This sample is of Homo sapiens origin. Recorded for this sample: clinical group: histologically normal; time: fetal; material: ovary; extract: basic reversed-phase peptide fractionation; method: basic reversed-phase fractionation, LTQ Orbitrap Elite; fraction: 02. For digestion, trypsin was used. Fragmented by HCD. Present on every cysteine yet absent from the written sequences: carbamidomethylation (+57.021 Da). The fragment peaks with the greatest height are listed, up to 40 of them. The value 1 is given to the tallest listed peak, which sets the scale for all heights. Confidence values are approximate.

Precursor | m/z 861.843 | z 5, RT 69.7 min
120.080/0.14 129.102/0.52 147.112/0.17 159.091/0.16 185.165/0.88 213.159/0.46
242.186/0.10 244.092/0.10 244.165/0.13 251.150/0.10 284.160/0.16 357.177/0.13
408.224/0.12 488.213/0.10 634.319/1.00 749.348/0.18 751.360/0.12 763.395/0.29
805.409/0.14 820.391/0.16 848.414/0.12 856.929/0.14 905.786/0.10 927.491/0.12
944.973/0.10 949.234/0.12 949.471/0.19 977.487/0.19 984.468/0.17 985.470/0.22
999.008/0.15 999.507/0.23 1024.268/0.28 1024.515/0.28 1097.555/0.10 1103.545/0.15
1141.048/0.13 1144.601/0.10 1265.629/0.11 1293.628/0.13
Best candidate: VLTSLGDAIKHLDDLKGTFAQ(+0.98)LSELHCDKLHVDPENFK (85%)
Modifications: deamidation on Q21
Chemical formula: C191H302N50O61S
Monoisotopic mass: 4304.1787 Da
Backbone bonds with an ion: 11 of 37
From protein: Hemoglobin subunit gamma-2 (HBG2, P69892)
Position in protein: 68-105
Organism: Homo sapiens
Order not shown by the fragments: V1-L2, T3-K16, G17-F19, A20-L22, S23-H26, C27-L30, P34-E35, N36-F37
Matched peaks:
| m/z | ion |
|---|---|
| 120.080 | immonium F |
| 129.102 | y1-H2O |
| 147.112 | y1 |
| 185.165 | a2 |
| 213.159 | b2 |
| 242.186 | int. IK |
| 244.092 | int. EN |
| 251.150 | int. HL |
| 357.177 | int. LGDA |
| 408.224 | y3 |
| 488.213 | int. PENF |
| 634.319 | y5 |
| 749.348 | y6 |
| 751.360 | y12++ |
| 848.414 | y7 |
| 984.468 | y16++ |
| 985.470 | y8 |
| 1141.048 | y19++ |
| 1293.628 | y22++ |